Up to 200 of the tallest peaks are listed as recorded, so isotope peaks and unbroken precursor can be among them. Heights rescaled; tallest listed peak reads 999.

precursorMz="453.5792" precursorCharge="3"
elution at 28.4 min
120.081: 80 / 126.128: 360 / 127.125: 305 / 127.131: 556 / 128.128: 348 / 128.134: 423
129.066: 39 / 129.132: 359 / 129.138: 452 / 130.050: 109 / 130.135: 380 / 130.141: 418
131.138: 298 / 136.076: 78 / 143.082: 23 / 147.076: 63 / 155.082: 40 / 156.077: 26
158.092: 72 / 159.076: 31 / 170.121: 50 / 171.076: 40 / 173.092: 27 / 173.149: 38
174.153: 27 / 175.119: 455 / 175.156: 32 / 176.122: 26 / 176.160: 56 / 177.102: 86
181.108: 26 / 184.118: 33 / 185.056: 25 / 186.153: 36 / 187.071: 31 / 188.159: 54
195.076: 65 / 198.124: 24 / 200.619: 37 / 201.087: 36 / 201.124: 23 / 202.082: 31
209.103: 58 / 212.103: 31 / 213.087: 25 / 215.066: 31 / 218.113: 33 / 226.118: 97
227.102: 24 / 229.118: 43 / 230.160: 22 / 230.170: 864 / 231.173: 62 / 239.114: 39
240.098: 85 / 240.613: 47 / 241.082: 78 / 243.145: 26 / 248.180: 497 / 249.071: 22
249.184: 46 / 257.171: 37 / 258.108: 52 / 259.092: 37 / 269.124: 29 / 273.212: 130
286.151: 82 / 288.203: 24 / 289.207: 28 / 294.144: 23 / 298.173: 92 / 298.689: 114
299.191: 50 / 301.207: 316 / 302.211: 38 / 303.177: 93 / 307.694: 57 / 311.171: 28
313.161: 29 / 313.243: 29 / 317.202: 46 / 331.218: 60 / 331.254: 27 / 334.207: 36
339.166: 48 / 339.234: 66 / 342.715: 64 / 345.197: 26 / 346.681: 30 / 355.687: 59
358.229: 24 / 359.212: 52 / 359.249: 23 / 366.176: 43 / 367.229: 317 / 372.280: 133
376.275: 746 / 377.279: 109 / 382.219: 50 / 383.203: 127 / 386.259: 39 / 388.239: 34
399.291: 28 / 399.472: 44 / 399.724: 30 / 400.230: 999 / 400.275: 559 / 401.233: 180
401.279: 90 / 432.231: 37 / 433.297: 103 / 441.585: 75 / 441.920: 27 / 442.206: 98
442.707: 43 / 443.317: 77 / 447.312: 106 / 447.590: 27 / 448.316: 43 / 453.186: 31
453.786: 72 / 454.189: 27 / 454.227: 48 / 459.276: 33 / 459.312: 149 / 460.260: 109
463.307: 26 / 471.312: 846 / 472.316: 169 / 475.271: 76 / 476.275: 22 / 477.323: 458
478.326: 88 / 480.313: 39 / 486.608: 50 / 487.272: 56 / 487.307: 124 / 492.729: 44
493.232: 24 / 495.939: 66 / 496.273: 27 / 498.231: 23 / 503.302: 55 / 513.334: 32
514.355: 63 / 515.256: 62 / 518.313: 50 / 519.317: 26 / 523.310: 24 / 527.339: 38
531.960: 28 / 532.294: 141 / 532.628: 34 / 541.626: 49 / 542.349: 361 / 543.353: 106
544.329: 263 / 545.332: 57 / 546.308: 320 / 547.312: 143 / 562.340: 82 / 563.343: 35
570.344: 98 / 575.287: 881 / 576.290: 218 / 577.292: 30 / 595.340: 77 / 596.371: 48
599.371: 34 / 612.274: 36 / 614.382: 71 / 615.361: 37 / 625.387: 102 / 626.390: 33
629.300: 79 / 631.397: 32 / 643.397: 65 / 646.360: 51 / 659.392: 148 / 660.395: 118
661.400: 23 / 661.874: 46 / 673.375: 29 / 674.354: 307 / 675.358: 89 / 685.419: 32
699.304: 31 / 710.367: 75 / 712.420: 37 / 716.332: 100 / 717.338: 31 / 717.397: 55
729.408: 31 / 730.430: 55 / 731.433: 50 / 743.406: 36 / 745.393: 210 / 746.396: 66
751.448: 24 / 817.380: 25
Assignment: (tmt)-AVAATSNDPQR
Conf.: secure
Also possible: nothing close
Mods: a TMT 6/10/11-plex tag on the N-terminus; Formula: C53[13C]4H96N17[15N]O20; Error: +0.4 ppm; Share of listed intensity explained: 48%; Bond coverage: 10 of 10; From protein: Mitochondrial import receptor subunit TOM22 homolog (mge, Q9VZL1); Residues: 31-41; Taxon: Drosophila melanogaster; Neutral mass: 1357.716 Da; Order not shown by the fragments: none
Fragment matches: 126.128 tag reporter, 127.125 tag reporter, 127.131 tag reporter, 128.128 tag reporter, 128.134 tag reporter, 129.132 tag reporter, 129.138 tag reporter, 130.135 tag reporter, 130.141 tag reporter, 131.138 tag reporter, 158.092 y(1)-17, 175.119 y(1), 176.122 y(1)+i, 200.619 y(3)^2, 230.170 cleaved tag, 231.173 cleaved tag+i, 273.212 a(1), 286.151 y(2)-17, 301.207 b(1), 302.211 b(1)+i, 303.177 y(2), 372.280 a(2), 382.219 y(3)-18, 383.203 y(3)-17, 400.230 y(3), 400.275 b(2), 401.233 y(3)+i, 401.279 b(2)+i, 443.317 a(3), 471.312 b(3), 472.316 b(3)+i, 498.231 y(4)-17, 514.355 a(4), 515.256 y(4), 542.349 b(4), 543.353 b(4)+i, 612.274 y(5)-17, 625.387 b(5)-18, 626.390 b(5)-18+i, 629.300 y(5), 643.397 b(5), 699.304 y(6)-17, 712.420 b(6)-18, 716.332 y(6), 717.338 y(6)+i, 730.430 b(6), 731.433 b(6)+i, 817.380 y(7)

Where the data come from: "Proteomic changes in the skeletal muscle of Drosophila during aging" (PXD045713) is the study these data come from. In terms of species, the sample is from Drosophila melanogaster. The sample: run type: fraction series; strain: w1118; material: thorax (skeletal muscle), male; mixed conditions: age 1 week and 8 weeks; fraction: 8. Enzyme used for proteolysis: trypsin. Instrument = Orbitrap Fusion; fragmentation = HCD.